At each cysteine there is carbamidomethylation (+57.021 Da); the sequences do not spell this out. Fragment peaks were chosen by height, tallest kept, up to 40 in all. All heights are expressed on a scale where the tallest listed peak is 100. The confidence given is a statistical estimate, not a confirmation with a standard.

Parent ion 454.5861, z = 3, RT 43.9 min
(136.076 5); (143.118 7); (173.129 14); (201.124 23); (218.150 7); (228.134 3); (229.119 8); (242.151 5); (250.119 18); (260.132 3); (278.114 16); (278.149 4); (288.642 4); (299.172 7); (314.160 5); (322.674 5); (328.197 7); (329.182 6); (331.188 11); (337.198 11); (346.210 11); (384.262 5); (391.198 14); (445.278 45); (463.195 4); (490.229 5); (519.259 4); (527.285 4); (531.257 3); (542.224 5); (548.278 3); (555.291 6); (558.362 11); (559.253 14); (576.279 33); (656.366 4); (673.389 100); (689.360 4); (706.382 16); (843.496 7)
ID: NYIQGIN(+0.98)LVQAK
Assignment confidence: 99%
PTMs: deamidation on N7 | Formula: C61H100N16O19 | Calculated mass: 1360.7351 Da | Precursor mass error: +1.0 ppm | Explained intensity: 77% | Bonds covered: 9 of 11 | Protein: Large ribosomal subunit protein bL12m (MRPL12, P52815) | Order not fixed by the main ion series: N1-Y2, A11-K12
Annotation:
mz,ion
136.076,Y immonium
201.124,y2-NH3
218.150,y2
228.134,int VQ
229.119,int IN(+0.98)
242.151,int IQ
250.119,a2
278.114,b2
299.172,int IQG
328.197,y3-H2O
329.182,y3-NH3
337.198,y6++
346.210,y3
391.198,b3
445.278,y4
519.259,b4
558.362,y5
559.253,b5-NH3
576.279,b5
656.366,y6-NH3
673.389,y6
689.360,b6
843.496,y8

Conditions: Sample species: Homo sapiens. The protease here was trypsin. Frag. method: HCD.